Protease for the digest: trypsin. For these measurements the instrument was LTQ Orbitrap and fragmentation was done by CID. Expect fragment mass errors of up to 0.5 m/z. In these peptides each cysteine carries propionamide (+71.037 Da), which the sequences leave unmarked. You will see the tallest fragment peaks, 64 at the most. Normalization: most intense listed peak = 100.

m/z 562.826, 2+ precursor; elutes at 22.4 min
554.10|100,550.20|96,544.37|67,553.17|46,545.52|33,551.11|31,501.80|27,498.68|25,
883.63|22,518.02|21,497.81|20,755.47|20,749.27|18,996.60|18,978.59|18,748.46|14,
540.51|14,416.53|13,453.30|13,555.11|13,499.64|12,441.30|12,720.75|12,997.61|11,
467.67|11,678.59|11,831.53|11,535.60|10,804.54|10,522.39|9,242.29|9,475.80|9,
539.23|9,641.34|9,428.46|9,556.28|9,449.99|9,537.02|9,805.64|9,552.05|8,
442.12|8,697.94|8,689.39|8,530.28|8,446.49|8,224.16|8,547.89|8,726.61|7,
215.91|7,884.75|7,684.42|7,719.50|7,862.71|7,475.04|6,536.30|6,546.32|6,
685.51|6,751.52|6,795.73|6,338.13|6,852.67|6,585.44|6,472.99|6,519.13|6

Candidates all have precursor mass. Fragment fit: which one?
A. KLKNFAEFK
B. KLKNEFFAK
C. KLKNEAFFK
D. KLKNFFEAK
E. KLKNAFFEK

Which one? C, KLKNEAFFK. The number of matched b and y ions is 10 for A, 8 for B, 12 for C, 8 for D and 9 for E.

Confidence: 99%
Peak identities:
y3	441.30
y5	641.34
y6	755.47
y7	883.63
y8	996.60
b2	242.29
b6	684.42
b7	831.53
b8	978.59
b2-H2O	224.16
a5	585.44
p-H2O 2+	554.10
y7 isotope	884.75
y8 isotope	997.61